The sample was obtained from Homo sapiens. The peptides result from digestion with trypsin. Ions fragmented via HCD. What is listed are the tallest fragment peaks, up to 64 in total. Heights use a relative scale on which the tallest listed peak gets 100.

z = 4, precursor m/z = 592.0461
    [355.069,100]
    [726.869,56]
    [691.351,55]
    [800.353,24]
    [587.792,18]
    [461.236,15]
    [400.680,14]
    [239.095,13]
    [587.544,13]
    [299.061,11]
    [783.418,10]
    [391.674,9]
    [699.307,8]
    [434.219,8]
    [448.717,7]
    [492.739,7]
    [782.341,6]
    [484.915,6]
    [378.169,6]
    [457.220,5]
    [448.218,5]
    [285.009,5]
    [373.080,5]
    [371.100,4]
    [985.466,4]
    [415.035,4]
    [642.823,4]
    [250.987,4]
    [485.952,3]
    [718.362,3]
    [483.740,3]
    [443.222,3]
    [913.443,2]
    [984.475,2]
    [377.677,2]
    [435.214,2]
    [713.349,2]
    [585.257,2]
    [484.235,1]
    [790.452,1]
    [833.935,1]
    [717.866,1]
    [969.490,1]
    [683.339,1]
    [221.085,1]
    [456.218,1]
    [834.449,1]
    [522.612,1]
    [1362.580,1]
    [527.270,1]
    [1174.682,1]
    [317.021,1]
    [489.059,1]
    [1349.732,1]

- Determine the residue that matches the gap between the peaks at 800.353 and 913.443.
  Gap of 113.090 observed, consistent with residue mass 113.084 for leucine or isoleucine (L/I).

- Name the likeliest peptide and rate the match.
  RPSDENTIAPSEVQKWTNHR (prob. 0.99)

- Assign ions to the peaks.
  391.67 = b7-H2O++ | 400.68 = b7++ | 448.22 = b8-H2O++ | 448.72 = b8-NH3++ | 456.22 = b4 | 457.22 = b8++ | 461.24 = y11+++ | 483.74 = b9-H2O++ | 484.24 = b9-NH3++ | 484.92 = y12+++ | 492.74 = b9++ | 522.61 = y13+++ | 527.27 = y4 | 585.26 = b5 | 587.54 = precursor-H2O++++ | 587.79 = precursor-NH3++++ | 642.82 = y10++ | 691.35 = y11++ | 699.31 = b6 | 713.35 = y5 | 717.87 = y12-H2O++ | 718.36 = y12-NH3++ | 726.87 = y12++ | 782.34 = b7-H2O | 783.42 = y13++ | 800.35 = b7 | 833.94 = y14++ | 913.44 = b8 | 969.49 = y7 | 984.48 = b9

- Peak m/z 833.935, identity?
  The peak at m/z 833.935 is y14++: the last 14 residues (TIAPSEVQKWTNHR), charge 2+.

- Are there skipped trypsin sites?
  1, namely after K15.

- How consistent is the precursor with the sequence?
  With a calculated m/z of 592.0465, the error comes to -0.7 ppm.